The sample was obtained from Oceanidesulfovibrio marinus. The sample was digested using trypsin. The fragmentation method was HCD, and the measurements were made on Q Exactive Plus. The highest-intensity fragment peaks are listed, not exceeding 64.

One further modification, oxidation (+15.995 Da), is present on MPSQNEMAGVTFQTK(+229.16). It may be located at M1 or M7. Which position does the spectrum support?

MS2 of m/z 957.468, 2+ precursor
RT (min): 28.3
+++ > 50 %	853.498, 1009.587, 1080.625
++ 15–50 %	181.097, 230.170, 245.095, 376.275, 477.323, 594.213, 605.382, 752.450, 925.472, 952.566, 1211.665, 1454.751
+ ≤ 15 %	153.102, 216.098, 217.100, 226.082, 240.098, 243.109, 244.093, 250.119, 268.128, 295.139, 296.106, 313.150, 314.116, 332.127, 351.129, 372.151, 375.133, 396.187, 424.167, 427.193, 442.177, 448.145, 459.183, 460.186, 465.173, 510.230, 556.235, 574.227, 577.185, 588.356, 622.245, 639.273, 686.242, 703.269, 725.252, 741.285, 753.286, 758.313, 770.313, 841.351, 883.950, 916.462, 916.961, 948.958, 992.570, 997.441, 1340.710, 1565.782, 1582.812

So it is M1: M(+15.99)PSQNEMAGVTFQTK(+229.16). The modification must be on M1, not on M7, to fit b2 at 245.095, y9 at 1211.665 and y11 at 1454.751.

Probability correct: 99%
Annotation: y1 = 376.275 | y2 = 477.323 | y3 = 605.382 | y4 = 752.450 | y5 = 853.498 | y6 = 952.566 | y7 = 1009.587 | y8 = 1080.625 | y9 = 1211.665 | y10 = 1340.710 | y11 = 1454.751 | y12 = 1582.812 | y14(2+) = 883.950 | b2 = 245.095 | b3 = 332.127 | b4 = 460.186 | b5 = 574.227 | b6 = 703.269 | y3-NH3 = 588.356 | y7-NH3 = 992.570 | y12-NH3 = 1565.782 | b2-CH4SO = 181.097 | b3-CH4SO = 268.128 | b3-H2O = 314.116 | b4-CH4SO = 396.187 | b4-H2O = 442.177 | b5-CH4SO = 510.230 | b6-CH4SO = 639.273 | b6-NH3 = 686.242 | b7-CH4SO = 770.313 | b8-CH4SO = 841.351 | b10-CH4SO = 997.441 | a2 = 217.100 | precursor-CH4SO(2+) = 925.472 | precursor-NH3(2+) = 948.958 | internal SQ = 216.098 | internal NE-H2O = 226.082 | internal QN = 243.109 | internal NE = 244.093 | internal PSQ-H2O = 295.139 | internal PSQ = 313.150 | internal QNE = 372.151 | internal NEM = 375.133 | internal PSQN = 427.193 | internal SQNE = 459.183 | internal PSQNE = 556.235 | intact tag = 230.170